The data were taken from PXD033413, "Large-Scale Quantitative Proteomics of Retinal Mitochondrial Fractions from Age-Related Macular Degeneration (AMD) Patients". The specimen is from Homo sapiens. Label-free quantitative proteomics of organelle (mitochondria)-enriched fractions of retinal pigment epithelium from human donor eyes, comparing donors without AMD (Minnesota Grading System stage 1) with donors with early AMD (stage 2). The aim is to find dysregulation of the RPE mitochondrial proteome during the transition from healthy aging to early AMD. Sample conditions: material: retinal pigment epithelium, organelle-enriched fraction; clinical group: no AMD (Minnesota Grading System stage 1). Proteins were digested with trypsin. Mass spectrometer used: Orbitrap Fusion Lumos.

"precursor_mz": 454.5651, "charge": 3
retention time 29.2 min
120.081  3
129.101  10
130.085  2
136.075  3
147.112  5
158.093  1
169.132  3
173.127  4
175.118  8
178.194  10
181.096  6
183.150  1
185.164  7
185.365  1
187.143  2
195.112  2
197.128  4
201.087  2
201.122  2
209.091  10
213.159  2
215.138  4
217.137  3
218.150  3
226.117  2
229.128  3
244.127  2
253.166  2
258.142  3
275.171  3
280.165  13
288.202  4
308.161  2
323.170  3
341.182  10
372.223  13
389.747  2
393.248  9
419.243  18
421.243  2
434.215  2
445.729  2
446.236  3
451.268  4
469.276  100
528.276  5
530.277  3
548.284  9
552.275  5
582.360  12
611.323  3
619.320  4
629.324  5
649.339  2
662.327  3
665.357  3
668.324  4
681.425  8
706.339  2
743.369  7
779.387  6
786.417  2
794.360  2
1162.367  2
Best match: LREETNAEMLR (0.99)
Monoisotopic mass: 1360.6769 Da
Cleavages seen: 7 of 10
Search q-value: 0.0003
From protein: GRAM domain-containing protein 4 (GRAMD4, Q6IC98)
Residues: 101-111
Observed mass: 1360.673 Da
Residues whose order the peaks leave open: L1-E4
Fragment ions: y3 419.243 | y4 548.284 | y1 175.118 | b6 743.369 | b4 528.276 | b5 629.324 | y2 288.202 | y5 619.320 | y4-H2O 530.277 | b2-NH3 253.166 | y1-NH3 158.093